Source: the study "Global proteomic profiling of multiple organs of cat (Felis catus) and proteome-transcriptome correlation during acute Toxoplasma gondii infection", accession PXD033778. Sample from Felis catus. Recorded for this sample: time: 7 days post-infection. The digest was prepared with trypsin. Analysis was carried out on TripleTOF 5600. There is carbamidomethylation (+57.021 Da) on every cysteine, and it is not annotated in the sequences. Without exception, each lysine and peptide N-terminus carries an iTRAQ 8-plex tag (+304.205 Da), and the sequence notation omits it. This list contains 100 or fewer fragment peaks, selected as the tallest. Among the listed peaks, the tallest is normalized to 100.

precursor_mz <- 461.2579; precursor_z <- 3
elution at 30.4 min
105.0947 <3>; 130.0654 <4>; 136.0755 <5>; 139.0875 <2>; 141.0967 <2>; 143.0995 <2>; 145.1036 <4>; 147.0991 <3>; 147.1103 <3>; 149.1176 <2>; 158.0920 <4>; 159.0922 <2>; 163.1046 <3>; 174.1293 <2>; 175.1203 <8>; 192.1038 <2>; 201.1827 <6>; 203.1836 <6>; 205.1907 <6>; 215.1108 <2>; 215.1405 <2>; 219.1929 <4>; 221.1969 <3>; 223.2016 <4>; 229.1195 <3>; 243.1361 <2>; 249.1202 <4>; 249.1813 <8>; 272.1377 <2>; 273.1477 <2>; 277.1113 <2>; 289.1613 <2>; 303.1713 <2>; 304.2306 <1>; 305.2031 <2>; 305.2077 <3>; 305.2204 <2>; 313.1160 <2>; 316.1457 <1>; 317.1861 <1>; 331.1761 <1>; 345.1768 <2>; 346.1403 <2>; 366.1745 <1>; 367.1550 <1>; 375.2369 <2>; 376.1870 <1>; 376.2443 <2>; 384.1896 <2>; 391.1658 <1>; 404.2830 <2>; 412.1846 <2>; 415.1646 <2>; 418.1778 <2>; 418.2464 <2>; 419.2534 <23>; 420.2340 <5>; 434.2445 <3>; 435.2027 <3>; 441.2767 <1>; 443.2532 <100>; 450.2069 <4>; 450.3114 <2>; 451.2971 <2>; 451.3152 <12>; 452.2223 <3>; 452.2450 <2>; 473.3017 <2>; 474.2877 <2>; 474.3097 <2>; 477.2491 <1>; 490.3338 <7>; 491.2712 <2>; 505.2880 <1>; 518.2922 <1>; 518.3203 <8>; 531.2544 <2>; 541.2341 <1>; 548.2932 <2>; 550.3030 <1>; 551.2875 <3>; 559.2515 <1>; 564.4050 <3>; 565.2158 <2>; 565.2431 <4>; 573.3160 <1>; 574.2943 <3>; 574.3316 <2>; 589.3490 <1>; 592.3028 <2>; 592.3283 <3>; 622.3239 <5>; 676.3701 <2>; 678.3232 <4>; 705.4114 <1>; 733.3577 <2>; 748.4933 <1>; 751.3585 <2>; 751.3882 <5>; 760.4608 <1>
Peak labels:
175.1203,y1
289.1613,y2
452.2223,y3
551.2875,y4
622.3239,y5
751.3585,y6
376.1870,y6 2+
419.2534,b1
518.3203,b2
760.4608,b4
158.0920,y1-NH3
272.1377,y2-NH3
435.2027,y3-NH3
733.3577,y6-H2O
490.3338,a2
136.0755,immonium Y
Potential peptides:
  NVIEAVYNR 99%
Mods: only the fixed ones
Molecular formula: C54[13C]7H100N17[15N]O18
Monoisotopic mass: 1380.7668 Da
Error: -10.8 ppm
Bonds covered: 8 of 8
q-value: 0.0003
Protein match: protein-serine/threonine phosphatase (RAB21, A0ABI7ZDG1)
Organism: Felis catus
Precursor neutral mass: 1380.752 Da
Residues the ladder does not order: none